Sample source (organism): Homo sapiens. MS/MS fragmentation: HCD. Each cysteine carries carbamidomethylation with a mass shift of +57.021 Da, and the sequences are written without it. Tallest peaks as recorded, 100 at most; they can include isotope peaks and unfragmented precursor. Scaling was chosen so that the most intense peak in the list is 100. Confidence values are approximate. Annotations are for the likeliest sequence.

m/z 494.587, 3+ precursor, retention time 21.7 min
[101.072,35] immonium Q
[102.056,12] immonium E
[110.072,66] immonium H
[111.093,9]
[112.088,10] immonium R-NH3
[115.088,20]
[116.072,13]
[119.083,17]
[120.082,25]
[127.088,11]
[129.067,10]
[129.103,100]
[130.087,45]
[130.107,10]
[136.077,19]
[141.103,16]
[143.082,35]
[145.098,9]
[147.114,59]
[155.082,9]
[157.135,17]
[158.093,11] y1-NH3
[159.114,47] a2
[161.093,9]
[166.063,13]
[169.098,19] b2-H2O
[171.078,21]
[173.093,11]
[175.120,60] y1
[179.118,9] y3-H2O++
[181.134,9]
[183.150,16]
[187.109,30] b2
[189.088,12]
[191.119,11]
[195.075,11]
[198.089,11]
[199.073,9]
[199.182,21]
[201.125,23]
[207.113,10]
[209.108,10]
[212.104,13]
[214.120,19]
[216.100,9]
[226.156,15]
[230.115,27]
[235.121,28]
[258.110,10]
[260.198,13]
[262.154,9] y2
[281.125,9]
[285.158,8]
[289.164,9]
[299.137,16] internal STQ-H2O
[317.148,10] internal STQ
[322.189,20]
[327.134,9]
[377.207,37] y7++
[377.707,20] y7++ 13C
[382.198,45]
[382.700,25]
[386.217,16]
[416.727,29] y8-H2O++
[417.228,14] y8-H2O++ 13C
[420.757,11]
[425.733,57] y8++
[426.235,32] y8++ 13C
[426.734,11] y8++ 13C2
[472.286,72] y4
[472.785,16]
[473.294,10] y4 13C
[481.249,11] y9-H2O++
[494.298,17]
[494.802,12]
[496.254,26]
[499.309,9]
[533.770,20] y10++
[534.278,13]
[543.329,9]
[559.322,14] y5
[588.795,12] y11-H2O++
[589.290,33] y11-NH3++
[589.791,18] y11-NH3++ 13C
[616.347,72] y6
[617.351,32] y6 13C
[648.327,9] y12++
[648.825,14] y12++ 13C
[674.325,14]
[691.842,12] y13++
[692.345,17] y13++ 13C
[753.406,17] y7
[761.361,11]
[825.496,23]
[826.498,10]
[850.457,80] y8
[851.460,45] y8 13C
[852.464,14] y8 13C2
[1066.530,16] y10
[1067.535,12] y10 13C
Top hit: VSTQSEPHGSPISR - near certain
PTMs: none
Molecular formula: C61H100N20O23
Calculated monoisotopic mass: 1480.7270 Da
Bond coverage: 10 of 13
Protein's organism: Homo sapiens